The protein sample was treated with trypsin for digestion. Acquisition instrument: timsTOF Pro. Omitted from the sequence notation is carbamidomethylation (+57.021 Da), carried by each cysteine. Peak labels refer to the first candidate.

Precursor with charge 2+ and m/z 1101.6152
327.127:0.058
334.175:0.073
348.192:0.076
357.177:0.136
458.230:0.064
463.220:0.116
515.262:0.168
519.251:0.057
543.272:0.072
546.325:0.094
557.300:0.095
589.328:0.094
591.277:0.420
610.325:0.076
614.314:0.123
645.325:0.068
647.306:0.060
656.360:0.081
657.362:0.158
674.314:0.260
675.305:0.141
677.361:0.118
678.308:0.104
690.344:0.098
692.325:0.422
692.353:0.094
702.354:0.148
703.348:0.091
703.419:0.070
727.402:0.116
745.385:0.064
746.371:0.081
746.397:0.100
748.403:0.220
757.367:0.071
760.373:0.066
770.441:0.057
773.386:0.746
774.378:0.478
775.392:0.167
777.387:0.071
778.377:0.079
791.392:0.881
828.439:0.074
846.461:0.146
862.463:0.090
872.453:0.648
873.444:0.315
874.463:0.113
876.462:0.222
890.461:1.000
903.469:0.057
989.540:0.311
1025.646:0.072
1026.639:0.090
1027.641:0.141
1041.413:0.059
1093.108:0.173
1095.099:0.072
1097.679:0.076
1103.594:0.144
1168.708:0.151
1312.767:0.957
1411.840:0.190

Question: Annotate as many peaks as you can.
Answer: 546.325 y5, 677.361 y6, 748.403 y7, 876.462 y8, 989.540 y9, 1312.767 y12, 1411.840 y13, 348.192 b3, 463.220 b4, 591.277 b5, 692.325 b6, 791.392 b7, 890.461 b8, 674.314 b6-H2O, 675.305 b6-NH3, 773.386 b7-H2O, 872.453 b8-H2O, 862.463 a8, 1093.108 precursor-NH3(2+), 357.177 int LDQ

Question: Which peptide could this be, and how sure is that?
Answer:
- AYLDQTVVPILLQAMSQLAK (prob. 99%)